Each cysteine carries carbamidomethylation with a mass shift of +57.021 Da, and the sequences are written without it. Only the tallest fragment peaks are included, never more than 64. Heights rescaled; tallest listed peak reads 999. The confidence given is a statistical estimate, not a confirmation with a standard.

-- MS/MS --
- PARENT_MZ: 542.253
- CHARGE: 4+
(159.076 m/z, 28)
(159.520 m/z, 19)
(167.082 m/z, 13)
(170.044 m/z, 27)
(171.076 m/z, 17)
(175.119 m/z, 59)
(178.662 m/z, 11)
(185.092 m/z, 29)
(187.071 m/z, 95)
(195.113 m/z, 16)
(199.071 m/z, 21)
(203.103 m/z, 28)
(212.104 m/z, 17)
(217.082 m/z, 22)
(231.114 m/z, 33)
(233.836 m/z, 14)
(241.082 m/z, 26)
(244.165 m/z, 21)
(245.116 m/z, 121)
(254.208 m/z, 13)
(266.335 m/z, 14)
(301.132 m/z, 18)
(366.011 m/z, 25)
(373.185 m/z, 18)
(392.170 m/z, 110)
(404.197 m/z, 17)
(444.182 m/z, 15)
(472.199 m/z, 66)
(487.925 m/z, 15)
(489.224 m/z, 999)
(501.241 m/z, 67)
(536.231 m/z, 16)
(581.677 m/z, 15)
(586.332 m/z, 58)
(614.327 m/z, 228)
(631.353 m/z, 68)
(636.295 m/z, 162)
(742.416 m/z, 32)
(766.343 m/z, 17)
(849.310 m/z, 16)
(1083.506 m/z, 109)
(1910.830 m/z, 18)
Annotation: 175.119 = y1 | 392.170 = y3 | 489.224 = y4 | 245.116 = y4 2+ | 636.295 = y5 | 373.185 = b3 | 501.241 = b4 | 614.327 = b5 | 742.416 = b6 | 472.199 = y4-NH3 | 586.332 = a5 | 1083.506 = precursor 2+ | 159.076 = internal EG-CO | 187.071 = internal EG | 199.071 = internal SE-H2O | 217.082 = internal SE
ID: RSEQLKEESEGEQFPGCR
Chance of being right: 0.90
PTMs: only the fixed ones
Formula: C88H140N28O34S
Intensity explained: 80%
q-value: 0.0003
Species: Homo sapiens
Measured neutral mass: 2164.983 Da

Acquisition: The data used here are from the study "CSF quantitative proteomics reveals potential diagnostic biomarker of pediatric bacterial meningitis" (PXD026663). Organism of origin: Homo sapiens. Sample details: material: cerebrospinal fluid. Digestion protease: trypsin. The spectra were recorded on Q Exactive. Charge deconvolution was applied to those fragments whose charge was readable.